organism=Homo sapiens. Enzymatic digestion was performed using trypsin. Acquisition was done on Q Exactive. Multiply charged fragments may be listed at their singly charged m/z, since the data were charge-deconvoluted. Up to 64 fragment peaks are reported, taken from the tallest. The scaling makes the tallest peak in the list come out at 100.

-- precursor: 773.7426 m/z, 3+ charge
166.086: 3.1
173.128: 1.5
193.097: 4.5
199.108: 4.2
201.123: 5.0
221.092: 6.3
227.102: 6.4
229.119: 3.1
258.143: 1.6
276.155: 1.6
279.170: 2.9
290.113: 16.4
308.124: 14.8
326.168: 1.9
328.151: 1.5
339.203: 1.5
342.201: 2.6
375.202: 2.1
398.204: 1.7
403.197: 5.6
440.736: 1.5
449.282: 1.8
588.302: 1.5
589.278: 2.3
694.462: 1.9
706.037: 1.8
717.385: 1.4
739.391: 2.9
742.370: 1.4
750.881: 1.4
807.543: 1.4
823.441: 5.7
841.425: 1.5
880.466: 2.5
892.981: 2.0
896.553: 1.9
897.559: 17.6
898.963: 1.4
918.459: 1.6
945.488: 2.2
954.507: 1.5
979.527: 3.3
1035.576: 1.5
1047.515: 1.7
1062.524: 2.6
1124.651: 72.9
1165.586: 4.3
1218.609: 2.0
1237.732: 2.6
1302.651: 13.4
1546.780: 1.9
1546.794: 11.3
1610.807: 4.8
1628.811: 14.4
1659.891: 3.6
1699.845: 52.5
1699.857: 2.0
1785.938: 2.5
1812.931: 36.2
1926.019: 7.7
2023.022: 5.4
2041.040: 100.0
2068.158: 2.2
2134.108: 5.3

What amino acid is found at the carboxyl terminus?
The residue is phenylalanine (F).

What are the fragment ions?
166.09 (y1) | 199.11 (int(PT)) | 201.12 (int(LD-CO)) | 229.12 (int(LD)) | 279.17 (y2) | 342.20 (int(LLD)) | 398.20 (int(PTQA)) | 440.74 (b9(2+)) | 449.28 (b4-NH3) | 742.37 (b15-NH3(2+)) | 750.88 (b15(2+)) | 823.44 (b8) | 841.43 (b17-H2O(2+)) | 880.47 (b9) | 954.51 (b19-H2O(2+)) | 979.53 (b10) | 1165.59 (b12) | 1302.65 (b13) | 1610.81 (b16-H2O) | 1628.81 (b16) | 1699.86 (b17) | 1812.93 (b18) | 1926.02 (b19) | 2023.02 (b20-H2O) | 2041.04 (b20)

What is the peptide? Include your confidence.
RPVINAGDGVGEHPTQALLDIF
Confidence: 99%

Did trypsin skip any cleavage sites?
Zero.

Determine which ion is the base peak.
Peak at m/z 2041.040, assigned b20: the first 20 residues (RPVINAGDGVGEHPTQALLD), charge 1+.

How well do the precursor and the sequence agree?
Computed m/z 773.7412, giving +1.8 ppm error.